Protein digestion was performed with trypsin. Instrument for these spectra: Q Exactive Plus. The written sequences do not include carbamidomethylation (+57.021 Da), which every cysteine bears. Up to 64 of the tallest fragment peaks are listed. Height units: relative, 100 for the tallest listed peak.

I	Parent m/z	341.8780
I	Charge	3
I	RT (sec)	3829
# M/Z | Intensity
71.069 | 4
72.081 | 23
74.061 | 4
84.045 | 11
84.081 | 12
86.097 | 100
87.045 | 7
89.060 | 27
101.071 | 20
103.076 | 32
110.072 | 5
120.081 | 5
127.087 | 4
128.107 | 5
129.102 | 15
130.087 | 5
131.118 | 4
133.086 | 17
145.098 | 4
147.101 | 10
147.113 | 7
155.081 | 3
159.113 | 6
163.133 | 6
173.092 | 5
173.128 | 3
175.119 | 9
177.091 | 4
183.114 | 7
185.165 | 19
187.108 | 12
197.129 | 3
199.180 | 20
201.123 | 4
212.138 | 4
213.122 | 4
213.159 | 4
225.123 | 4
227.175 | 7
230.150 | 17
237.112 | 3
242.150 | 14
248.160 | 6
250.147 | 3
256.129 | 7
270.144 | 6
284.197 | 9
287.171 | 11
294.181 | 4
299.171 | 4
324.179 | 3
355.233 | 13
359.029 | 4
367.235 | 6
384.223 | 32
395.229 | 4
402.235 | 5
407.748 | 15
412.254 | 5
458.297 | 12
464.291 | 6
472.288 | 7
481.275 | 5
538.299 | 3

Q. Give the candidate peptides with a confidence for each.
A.
  ILQLGPPGTK, probability 0.99

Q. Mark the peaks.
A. [(147.113, "y1"), (74.061, "y1++"), (248.160, "y2"), (402.235, "y4"), (250.147, "y5++"), (227.175, "b2"), (355.233, "b3"), (129.102, "y1-H2O"), (130.087, "y1-NH3"), (230.150, "y2-H2O"), (287.171, "y3-H2O"), (384.223, "y4-H2O"), (481.275, "y5-H2O"), (538.299, "y6-H2O"), (270.144, "y6-NH3++"), (199.180, "a2"), (256.129, "internal PGT"), (299.171, "internal QLG"), (412.254, "internal LQLG"), (84.045, "Imm-Q-NH3"), (84.081, "Imm-K-NH3"), (86.097, "Imm-L/I"), (101.071, "Imm-Q")]

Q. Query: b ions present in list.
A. b2 and b3.

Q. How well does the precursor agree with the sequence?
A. We calculate m/z 341.8781, so the error is -0.3 ppm.

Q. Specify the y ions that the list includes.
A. y1, y2, y4 and y5.